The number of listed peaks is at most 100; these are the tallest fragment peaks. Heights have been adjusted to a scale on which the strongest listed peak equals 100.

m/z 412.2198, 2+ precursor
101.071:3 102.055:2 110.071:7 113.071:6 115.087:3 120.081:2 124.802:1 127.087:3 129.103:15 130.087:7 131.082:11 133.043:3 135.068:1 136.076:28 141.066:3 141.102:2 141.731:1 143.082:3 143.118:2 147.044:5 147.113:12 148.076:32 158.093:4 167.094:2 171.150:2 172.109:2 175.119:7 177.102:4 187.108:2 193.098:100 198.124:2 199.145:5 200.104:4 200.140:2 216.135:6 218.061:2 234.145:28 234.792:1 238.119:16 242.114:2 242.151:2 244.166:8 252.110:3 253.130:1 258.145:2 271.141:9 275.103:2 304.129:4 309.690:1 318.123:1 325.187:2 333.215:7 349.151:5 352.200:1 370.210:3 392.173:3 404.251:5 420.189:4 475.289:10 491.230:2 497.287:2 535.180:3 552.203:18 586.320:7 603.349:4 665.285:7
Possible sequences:
  [Carbamidomethyl]-YQAAVSK [0.90]
PTMs: carbamidomethylation on the N-terminus | Elemental formula: C36H58N10O12 | Calculated monoisotopic mass: 822.4236 Da | Precursor mass error: +1.8 ppm | Intensity explained: 59% | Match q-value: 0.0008 | Protein match: LIM domain and actin-binding protein 1 (LIMA1, Q9UHB6) | Protein positions: 274-280 | Protein's organism: Homo sapiens | Observed mass: 822.425 Da
Peak assignments:
  193.098 a1
  234.145 y2
  136.076 imm Y
  129.103 y1-H2O
  147.113 y1
  475.289 y5
  271.141 int. QAA
  586.320 y6-NH3
  333.215 y3
  130.087 y1-NH3
  216.135 y2-H2O
  404.251 y4
  349.151 b2
  200.104 int. QA
  420.189 b3
  603.349 y6
  101.071 imm Q
  143.082 int. AA
  115.087 int. AA-CO
  370.210 int. QAAV
  491.230 b4
  258.145 int. AVS
  242.151 int. AAV
  187.108 int. VS
  172.109 int. QA-CO

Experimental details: The analysed material came from Homo sapiens. Sample details: strain: Ishikawa; material: cells; treatment: anti-HA immunoprecipitation. Cleaved with trypsin. The instrument in this experiment was LTQ Orbitrap Elite; ions were fragmented by HCD.